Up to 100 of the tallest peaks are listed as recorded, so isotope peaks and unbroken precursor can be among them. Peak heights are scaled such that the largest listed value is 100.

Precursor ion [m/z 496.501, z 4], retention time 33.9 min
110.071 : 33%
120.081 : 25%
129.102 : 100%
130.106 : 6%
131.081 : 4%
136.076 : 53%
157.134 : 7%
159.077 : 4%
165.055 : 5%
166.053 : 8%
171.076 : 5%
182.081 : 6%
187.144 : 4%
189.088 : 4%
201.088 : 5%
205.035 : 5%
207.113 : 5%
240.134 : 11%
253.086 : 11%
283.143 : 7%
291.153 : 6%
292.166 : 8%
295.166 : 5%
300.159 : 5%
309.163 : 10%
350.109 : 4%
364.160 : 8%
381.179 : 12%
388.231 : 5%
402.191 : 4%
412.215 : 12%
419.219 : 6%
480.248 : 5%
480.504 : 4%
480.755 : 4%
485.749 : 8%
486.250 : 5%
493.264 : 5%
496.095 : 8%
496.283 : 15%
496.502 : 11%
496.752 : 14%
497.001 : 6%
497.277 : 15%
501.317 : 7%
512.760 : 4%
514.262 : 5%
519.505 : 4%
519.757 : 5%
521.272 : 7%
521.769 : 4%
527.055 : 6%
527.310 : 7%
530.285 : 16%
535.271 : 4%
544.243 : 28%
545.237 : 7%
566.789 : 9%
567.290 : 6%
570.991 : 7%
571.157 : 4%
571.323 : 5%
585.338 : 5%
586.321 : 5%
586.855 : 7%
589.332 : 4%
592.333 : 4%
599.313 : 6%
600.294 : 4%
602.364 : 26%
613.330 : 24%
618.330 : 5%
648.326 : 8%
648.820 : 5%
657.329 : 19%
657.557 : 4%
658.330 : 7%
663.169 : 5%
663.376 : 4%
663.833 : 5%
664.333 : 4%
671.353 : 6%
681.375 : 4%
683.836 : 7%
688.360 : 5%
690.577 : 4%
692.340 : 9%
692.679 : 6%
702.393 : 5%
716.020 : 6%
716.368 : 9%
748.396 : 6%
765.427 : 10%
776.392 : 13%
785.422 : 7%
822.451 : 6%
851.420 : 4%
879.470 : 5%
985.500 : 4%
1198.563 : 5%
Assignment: MRNKSAYFAEKLYKSM[+15.9949]
Posterior probability: 99%
Chemical formula: C88H139N23O25S2; Explained intensity: 37%; Backbone bonds with an ion: 13 of 15; Protein match: Annexin A4 (ANXA4, P09525); Position in protein: 243-258
Annotated peaks: y1 166.053, y2 253.086, y3 381.179, y4 544.243, y5 657.329, y6 785.422, y8 985.500, y9++ 566.789, y10++ 648.326, y11++ 683.836, b3 402.191, b4 530.285, b5++ 309.163, b6 688.360, b7 851.420, b9++ 535.271, b10 1198.563, b11++ 663.833, y2-CH4SO 189.088, y3-NH3 364.160, y4-CH4SO 480.248, b5-H2O 599.313, b5-NH3 600.294, b5-H2O++ 300.159, p-CH4SO++++ 480.504, p++++ 496.502, immonium F 120.081, immonium Y 136.076, p-CH4SO++++ isotope 480.755, p++++ isotope 496.752, p++++ 2nd isotope 497.001, y9++ isotope 567.290, y5 isotope 658.330, b11++ isotope 664.333

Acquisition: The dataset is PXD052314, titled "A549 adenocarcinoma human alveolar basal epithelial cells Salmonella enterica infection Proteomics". The study covers Escherichia coli and Homo sapiens. Sample details: strain: A549; material: cells. The spectra come from peptides that were not subjected to protease digestion. The instrument was Orbitrap Exploris 480, and the fragmentation method was HCD.